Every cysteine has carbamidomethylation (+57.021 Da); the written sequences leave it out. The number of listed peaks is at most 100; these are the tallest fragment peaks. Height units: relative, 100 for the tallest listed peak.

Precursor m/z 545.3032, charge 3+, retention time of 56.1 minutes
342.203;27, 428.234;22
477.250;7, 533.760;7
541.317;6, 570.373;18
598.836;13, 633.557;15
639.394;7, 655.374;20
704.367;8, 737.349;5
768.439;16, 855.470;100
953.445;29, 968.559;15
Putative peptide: LSKTGVPDGIMQFIK
How sure: very low, 25%
Runners-up: none
Neutral mass: 1632.888 Da
What each peak is: 342.203 (b7++), 428.234 (b9++), 855.470 (b9), 968.559 (b10)

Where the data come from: Sample species: Homo sapiens. Sample conditions: strain: HL-60; material: acute myeloid leukaemia cell line cells; health: acute myeloid leukaemia; treatment: cytarabine; dose: 2 µM; time: 2 h; extract: phosphopeptide enrichment (TiO2). Protease for the digest: trypsin. The instrument was Q Exactive.